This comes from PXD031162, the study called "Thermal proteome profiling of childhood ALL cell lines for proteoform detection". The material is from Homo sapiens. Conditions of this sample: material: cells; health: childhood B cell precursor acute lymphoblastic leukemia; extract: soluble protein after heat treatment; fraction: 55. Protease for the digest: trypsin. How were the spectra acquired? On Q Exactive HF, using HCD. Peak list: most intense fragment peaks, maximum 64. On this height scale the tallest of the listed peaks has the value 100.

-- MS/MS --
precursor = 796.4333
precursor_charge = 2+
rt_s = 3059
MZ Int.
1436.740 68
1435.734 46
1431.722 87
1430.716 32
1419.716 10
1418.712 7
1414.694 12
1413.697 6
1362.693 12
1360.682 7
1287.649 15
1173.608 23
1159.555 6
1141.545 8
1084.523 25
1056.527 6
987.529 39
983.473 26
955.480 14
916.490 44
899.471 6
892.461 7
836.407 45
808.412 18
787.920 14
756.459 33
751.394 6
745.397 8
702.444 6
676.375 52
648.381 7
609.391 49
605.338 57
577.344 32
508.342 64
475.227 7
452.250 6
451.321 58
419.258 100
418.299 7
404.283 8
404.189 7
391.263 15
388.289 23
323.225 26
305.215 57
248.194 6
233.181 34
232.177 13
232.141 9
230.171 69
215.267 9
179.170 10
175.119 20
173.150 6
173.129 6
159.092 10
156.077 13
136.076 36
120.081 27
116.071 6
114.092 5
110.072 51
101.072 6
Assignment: [TMTpro]-NWAC[Carbamidomethyl]FTGK[TMTpro] (0.99)
Mods: a TMTpro tag on the N-terminus, carbamidomethylation on C4 and a TMTpro tag on K8; Monoisotopic mass: 1590.8474 Da; Precursor mass error: +2.9 ppm; Explained intensity: 54%; Bonds covered: 7 of 7; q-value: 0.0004; Source protein: Dipeptidyl peptidase 1 (CTSC, P53634); Species: Homo sapiens
Annotated peaks:
  451.321 y1
  508.342 y2
  609.391 y3
  756.459 y4
  916.490 y5
  987.529 y6
  1173.608 y7
  419.258 b1
  605.338 b2
  676.375 b3
  836.407 b4
  983.473 b5
  1084.523 b6
  1141.545 b7
  899.471 y5-NH3
  391.263 a1
  577.344 a2
  648.381 a3
  808.412 a4
  955.480 a5
  1056.527 a6
  787.920 precursor-NH3(2+)
  120.081 F immonium
  159.092 W immonium
  305.215 intact tag